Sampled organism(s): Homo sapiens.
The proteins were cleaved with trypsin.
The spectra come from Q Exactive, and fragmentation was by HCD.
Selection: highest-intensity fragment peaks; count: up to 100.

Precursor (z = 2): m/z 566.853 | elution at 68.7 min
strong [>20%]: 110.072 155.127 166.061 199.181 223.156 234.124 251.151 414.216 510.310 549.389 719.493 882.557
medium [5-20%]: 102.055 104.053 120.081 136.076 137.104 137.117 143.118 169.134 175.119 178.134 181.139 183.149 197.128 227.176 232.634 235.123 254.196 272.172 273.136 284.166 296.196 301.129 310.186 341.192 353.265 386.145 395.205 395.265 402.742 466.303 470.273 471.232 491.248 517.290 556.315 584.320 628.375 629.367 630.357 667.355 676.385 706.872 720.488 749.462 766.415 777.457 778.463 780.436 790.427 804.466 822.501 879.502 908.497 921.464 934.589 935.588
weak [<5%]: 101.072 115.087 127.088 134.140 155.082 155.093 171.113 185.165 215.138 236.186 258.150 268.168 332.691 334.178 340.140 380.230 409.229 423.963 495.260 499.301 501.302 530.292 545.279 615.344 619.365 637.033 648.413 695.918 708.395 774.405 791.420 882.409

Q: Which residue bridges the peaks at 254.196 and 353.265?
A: Peak-to-peak difference 99.069; matches valine (V), residue mass 99.068.

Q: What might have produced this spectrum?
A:
1. LHYGLPVVVK[Label:13C(6)15N(2)] (prob. 0.99)

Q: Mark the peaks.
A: 110.072: imm(H) | 136.076: imm(Y) | 137.117: y_1-H2O | 143.118: GL-CO internal | 155.127: y_1 | 169.134: PV-CO internal | 171.113: GL internal | 197.128: PV internal | 223.156: a_2 | 236.186: y_2-H2O | 251.151: b_2 | 254.196: y_2 | 268.168: GLP internal | 273.136: HY-CO internal | 296.196: PVV internal | 301.129: HY internal | 334.178: YGL internal | 341.192: b_6++ | 353.265: y_3 | 395.265: PVVV internal | 414.216: b_3 | 471.232: b_4 | 510.310: y_9++ | 549.389: y_5 | 584.320: b_5 | 719.493: y_7 | 780.436: b_7 | 879.502: b_8 | 882.557: y_8